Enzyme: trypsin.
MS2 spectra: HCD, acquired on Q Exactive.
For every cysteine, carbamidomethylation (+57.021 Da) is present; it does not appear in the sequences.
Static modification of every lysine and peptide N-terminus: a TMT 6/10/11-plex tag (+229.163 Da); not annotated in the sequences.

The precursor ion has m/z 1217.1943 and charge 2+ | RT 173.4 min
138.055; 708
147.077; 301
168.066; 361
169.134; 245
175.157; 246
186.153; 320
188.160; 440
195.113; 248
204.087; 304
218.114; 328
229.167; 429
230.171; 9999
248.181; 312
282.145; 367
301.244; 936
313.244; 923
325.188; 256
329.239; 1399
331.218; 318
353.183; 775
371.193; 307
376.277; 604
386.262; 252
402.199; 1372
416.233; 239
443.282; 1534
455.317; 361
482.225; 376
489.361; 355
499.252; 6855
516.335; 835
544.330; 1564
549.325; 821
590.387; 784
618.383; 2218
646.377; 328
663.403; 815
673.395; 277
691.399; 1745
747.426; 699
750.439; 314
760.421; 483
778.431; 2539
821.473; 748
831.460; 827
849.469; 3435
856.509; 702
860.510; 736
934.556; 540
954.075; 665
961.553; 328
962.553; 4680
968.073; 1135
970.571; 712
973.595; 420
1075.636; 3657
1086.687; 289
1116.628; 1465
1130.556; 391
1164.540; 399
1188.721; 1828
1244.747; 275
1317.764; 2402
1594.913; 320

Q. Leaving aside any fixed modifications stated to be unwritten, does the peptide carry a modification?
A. No, none to report.

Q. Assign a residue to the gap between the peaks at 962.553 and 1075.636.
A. Peak-to-peak difference 113.083; matches leucine or isoleucine (L/I), residue mass 113.084.

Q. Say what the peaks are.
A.
m/z 147.077: y1 +Q
m/z 218.114: y2 +A
m/z 402.199: y4 +PS
m/z 499.252: y5 +P
m/z 856.509: y6 +K
m/z 1116.628: y8 +PY
m/z 329.239: b1 +V
m/z 443.282: b2 +N
m/z 544.330: b3 +T
m/z 691.399: b4 +F
m/z 778.431: b5 +S
m/z 849.469: b6 +A
m/z 962.553: b7 +L
m/z 1075.636: b8 +L
m/z 1188.721: b9 +L
m/z 1317.764: b10 +E
m/z 968.073: b13(2+) +PYK
m/z 482.225: y5-NH3
m/z 760.421: b5-H2O
m/z 831.460: b6-H2O
m/z 301.244: a1
m/z 516.335: a3
m/z 663.403: a4
m/z 750.439: a5
m/z 821.473: a6
m/z 934.556: a7
m/z 195.113: int PP
m/z 282.145: int PPS
m/z 353.183: int PPSA
m/z 455.317: int KP
m/z 618.383: int PYK
m/z 747.426: int EPYK
m/z 230.171: whole tag

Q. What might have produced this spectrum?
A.
* VNTFSALLLEPYKPPSAQ [0.99]

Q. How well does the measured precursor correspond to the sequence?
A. The error is +0.8 ppm, given a calculated m/z of 1217.1933.

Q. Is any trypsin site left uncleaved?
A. None present.